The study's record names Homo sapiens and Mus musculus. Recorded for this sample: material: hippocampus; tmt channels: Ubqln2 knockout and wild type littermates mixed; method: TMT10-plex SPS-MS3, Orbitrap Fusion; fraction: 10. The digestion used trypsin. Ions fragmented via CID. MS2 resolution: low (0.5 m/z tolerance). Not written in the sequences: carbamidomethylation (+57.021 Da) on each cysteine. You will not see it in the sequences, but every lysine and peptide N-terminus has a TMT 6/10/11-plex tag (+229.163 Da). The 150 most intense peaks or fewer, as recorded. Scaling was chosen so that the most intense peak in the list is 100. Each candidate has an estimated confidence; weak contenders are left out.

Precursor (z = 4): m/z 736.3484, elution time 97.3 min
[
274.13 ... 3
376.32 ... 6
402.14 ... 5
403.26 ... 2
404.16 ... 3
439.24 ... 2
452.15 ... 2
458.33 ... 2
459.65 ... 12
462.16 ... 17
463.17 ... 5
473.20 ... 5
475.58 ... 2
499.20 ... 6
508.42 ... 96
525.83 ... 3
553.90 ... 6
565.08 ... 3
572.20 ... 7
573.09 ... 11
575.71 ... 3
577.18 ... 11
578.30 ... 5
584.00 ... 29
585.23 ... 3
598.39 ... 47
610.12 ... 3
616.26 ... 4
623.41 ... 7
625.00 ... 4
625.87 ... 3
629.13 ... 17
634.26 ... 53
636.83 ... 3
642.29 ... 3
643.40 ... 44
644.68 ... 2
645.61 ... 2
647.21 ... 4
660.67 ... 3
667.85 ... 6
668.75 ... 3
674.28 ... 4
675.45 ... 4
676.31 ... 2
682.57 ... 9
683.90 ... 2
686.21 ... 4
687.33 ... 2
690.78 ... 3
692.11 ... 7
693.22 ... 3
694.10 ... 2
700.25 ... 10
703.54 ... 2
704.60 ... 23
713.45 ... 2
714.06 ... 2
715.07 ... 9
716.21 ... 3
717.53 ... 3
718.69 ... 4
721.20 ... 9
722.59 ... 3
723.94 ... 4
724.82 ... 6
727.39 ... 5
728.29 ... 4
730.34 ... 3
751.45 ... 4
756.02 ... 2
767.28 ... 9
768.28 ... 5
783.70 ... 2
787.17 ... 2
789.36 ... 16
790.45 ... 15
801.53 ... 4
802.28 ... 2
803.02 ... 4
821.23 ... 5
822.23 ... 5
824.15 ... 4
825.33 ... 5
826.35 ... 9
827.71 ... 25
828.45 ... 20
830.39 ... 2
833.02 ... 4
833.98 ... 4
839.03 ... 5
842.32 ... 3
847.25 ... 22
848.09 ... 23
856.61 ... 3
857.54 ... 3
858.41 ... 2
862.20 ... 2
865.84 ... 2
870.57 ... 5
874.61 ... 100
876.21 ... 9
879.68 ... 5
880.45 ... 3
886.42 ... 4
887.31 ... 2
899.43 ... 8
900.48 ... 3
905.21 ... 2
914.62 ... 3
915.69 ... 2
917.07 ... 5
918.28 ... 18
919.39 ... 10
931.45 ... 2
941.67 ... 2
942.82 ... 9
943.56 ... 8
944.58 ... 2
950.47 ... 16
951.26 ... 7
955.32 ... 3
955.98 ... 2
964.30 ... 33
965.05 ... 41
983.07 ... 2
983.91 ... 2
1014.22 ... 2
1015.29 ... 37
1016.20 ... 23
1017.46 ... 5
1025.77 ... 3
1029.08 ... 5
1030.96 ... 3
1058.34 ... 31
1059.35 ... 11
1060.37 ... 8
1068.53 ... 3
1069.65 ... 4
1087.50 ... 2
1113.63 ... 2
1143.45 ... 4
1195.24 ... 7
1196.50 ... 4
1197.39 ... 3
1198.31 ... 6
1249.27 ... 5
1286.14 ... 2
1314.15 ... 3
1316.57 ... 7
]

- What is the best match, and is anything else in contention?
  {"GDAVAGWGDHPALGCPHPPEDDSSLR": "very high"}

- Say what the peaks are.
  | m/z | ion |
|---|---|
| 462.16 | y4 |
| 577.18 | y5 |
| 821.23 | y7 |
| 918.28 | y8 |
| 459.65 | y8++ |
| 1015.29 | y9 |
| 508.42 | y9++ |
| 826.35 | y15++ |
| 874.61 | y16++ |
| 942.82 | y17++ |
| 629.13 | y17+++ |
| 402.14 | b2 |
| 473.20 | b3 |
| 572.20 | b4 |
| 700.25 | b6 |
| 886.42 | b7 |
| 1058.34 | b9 |
| 598.39 | b10++ |
| 682.57 | b12++ |
| 847.25 | b15++ |
| 964.30 | b17++ |
| 789.36 | b21+++ |
| 827.71 | b22+++ |
| 643.40 | b5 or b17+++ |
| 767.28 | b14++ or y21+++ |
| 463.17 | y4 M+1 |
| 578.30 | y5 M+1 |
| 887.31 | b7 M+1 |
| 919.39 | y8 M+1 |
| 1016.20 | y9 M+1 |
| 1059.35 | b9 M+1 |

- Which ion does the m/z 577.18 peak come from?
  The ion at m/z 577.18 is y5, corresponding to the last 5 residues (DSSLR), charge 1+.

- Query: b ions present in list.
  b2, b3, b4, b6, b7, b9, b10, b12, b15, b17, b21 and b22.

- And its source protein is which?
  Serine/threonine-protein kinase LMTK3 (Lmtk3, Q5XJV6, Mus musculus), residues 683 to 708.